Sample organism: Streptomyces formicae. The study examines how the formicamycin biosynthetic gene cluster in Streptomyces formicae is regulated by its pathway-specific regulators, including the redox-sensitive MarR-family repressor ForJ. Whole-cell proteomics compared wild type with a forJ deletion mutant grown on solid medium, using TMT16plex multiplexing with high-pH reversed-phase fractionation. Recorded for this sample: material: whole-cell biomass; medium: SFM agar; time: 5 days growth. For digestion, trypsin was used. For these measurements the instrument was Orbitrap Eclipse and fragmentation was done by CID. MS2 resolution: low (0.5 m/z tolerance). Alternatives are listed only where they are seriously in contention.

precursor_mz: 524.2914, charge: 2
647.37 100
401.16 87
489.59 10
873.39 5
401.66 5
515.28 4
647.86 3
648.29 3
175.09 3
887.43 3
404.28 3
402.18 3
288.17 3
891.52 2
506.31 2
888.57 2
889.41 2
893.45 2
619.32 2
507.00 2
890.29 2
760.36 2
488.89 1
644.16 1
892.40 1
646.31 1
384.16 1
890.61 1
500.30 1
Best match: [TMTpro]-VAGDPER, probability 90%
Mods: a TMTpro tag on the N-terminus
Explained intensity: 77%
Bond coverage: 3 of 6
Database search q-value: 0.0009
Organism: Streptomyces formicae
Neutral mass: 1046.568 Da
Peak identities:
175.09,y1
401.16,y3
404.28,b1
647.37,b4
873.39,b6
619.32,a4